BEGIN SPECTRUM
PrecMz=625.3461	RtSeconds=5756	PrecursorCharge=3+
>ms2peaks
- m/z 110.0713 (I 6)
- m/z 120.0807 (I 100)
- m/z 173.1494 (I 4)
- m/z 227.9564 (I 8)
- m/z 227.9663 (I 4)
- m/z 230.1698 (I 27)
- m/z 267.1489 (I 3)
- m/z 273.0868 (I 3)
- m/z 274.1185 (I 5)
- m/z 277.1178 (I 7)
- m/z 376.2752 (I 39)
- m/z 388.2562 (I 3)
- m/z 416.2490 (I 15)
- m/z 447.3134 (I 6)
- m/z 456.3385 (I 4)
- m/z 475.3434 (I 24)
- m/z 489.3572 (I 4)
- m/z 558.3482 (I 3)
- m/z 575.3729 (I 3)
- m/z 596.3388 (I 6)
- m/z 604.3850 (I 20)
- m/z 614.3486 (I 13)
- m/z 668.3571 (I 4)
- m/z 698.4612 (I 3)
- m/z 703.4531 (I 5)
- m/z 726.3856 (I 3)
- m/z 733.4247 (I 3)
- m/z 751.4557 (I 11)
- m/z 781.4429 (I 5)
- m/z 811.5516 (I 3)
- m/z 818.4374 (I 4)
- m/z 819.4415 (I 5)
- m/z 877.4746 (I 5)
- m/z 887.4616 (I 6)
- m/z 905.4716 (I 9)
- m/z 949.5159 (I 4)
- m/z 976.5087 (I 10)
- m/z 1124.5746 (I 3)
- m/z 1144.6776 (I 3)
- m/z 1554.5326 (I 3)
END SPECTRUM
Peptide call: (tmt)-WPTFGSAFFEVK(tmt)
Confidence in the match: 99%
Other possibilities: n/a
Elemental formula: C87[13C]8H134N16[15N]2O21 | Calculated mass: 1873.0180 Da | Mass error: -0.8 ppm | Intensity explained: 75% | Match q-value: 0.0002 | Precursor neutral mass: 1873.016 Da | Order taken from the database: P2-T3, F4-G5
Assigned peaks: 120.08 imm F, 230.17 intact tag, 277.12 internal-FE, 376.28 y1, 388.26 a1, 416.25 b1, 475.34 y2, 596.34 b3-H2O, 604.39 y3, 614.35 b3, 751.46 y4, 818.44 b5, 877.47 a6, 887.46 b6-H2O, 905.47 b6, 976.51 b7

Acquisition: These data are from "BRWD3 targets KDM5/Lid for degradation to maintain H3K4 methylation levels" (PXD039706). The sample was sourced from Drosophila melanogaster. Sample details: material: embryos; time: 18-24 h after egg laying; extract: anti-HA immunoprecipitation; mixed conditions: BRWD3-HA IP and Oregon-R control IP, 3 replicates each. Digestion enzyme: trypsin. Instrument used: Orbitrap Fusion. Fragmentation used: HCD.